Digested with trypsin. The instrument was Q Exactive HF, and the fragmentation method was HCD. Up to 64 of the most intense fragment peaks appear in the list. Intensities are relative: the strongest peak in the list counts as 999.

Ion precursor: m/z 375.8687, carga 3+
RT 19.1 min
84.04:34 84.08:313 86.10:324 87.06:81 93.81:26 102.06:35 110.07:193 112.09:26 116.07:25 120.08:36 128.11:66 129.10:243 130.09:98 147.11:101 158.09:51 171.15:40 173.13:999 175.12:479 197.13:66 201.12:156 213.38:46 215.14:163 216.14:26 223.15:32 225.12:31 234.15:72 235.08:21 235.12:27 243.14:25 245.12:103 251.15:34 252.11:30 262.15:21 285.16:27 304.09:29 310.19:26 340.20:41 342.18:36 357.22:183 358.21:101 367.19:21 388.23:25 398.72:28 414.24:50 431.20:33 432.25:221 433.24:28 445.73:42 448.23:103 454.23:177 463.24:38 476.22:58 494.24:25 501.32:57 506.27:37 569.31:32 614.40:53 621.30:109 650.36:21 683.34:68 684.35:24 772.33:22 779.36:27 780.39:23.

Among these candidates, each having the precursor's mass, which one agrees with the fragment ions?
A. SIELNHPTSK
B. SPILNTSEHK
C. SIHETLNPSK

A. The matched b and y ions number 10 for A, 1 for B and 4 for C.

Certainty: very high, 99%
What each peak is: 84.04 imm. E-H2O, 84.08 imm. K-NH3, 86.10 imm. L/I, 87.06 imm. N, 102.06 imm. E, 110.07 imm. H, 129.10 y1-H2O, 130.09 y1-NH3, 147.11 y1, 173.13 a2, 201.12 b2, 215.14 int(IE-CO), 225.12 int(IE-H2O), 234.15 y2, 235.12 int(HP), 243.14 int(IE), 252.11 int(NH), 285.16 y5++, 342.18 y6++, 398.72 y7++, 414.24 y4-H2O, 432.25 y4, 454.23 y8-H2O++, 463.24 y8++, 494.24 int(ELNH), 569.31 y5, 683.34 y6